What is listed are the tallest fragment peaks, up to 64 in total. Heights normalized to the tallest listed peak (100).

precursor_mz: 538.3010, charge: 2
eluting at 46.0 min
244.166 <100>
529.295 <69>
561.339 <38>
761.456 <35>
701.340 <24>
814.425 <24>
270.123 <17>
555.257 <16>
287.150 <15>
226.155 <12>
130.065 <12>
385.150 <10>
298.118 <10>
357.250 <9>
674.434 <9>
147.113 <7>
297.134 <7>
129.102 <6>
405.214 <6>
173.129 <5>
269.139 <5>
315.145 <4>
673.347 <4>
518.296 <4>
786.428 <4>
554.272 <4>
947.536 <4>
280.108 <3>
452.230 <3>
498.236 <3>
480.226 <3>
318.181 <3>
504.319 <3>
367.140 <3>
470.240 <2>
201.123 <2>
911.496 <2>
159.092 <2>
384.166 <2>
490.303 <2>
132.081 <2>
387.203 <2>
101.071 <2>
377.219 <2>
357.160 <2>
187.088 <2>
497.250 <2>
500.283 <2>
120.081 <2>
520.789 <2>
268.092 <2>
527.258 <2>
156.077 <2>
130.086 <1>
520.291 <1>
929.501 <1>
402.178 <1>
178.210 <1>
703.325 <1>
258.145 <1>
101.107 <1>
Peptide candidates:
* QWSLGFIPK | very high
PTMs: none; Formula: C53H78N12O12; Monoisotopic mass: 1074.5862 Da; Precursor error: +1.1 ppm; Bond coverage: 8 of 8; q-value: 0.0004; Precursor neutral mass: 1074.587 Da; Order taken from the database: none
Peak assignments: 147.113: y1; 244.166: y2; 357.250: y3; 504.319: y4; 561.339: y5; 761.456: y7; 947.536: y8; 315.145: b2; 402.178: b3; 129.102: y1-H2O; 130.086: y1-NH3; 226.155: y2-H2O; 297.134: b2-H2O; 298.118: b2-NH3; 384.166: b3-H2O; 385.150: b3-NH3; 497.250: b4-H2O; 498.236: b4-NH3; 554.272: b5-H2O; 555.257: b5-NH3; 701.340: b6-H2O; 814.425: b7-H2O; 101.071: a1; 287.150: a2; 529.295: prec-H2O++; 173.129: internal SL-CO; 201.123: internal SL; 258.145: internal SLG; 318.181: internal LGF; 387.203: internal WSL; 405.214: internal SLGF; 101.107: imm(K); 120.081: imm(F); 159.092: imm(W)

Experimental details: Sample conditions: run type: standard; material: synthetic tryptic peptide pool. Acquisition: HCD on Orbitrap Fusion ETD. Origin: chemical peptide synthesis.